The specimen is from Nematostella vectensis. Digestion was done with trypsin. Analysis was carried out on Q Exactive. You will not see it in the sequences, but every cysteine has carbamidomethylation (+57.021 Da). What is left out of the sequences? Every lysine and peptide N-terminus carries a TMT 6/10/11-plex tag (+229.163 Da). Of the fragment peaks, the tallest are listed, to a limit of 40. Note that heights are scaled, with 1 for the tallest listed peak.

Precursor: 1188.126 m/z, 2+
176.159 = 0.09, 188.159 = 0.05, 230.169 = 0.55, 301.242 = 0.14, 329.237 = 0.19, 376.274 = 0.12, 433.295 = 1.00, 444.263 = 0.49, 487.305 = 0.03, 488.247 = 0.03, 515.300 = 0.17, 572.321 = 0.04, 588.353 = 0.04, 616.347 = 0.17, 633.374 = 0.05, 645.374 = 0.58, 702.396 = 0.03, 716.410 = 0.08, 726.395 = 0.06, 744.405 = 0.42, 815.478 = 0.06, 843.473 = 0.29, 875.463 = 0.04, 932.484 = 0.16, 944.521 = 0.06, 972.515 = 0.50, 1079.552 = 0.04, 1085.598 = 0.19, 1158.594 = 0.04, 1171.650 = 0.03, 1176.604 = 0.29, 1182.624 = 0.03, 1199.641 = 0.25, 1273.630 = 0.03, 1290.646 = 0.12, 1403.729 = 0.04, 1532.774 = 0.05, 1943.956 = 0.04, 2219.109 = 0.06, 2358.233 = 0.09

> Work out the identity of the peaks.
whole tag 230.17; a1 301.24; b1 329.24; y1 376.27; y2 433.30; b2 444.26; a3 487.31; b3 515.30; a4 588.35; b4 616.35; y4 645.37; a5 716.41; b5-H2O 726.40; b5 744.41; a6 815.48; b6 843.47; y6 875.46; y7 932.48; a7 944.52; b7 972.52; y8 1079.55; b8 1085.60; y9-H2O 1158.59; a9 1171.65; y9 1176.60; b9-NH3 1182.62; b9 1199.64; y10-NH3 1273.63; y10 1290.65; y11 1403.73; y12 1532.77

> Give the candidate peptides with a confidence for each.
VDATQVEINPFGETPDGK
ID confidence: confident

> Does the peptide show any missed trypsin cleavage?
Missed cleavages: none.

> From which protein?
Succinate--CoA ligase [GDP-forming] subunit beta, mitochondrial (NEMVEDRAFT_v1g163681, A7RX31), residues 239 to 256.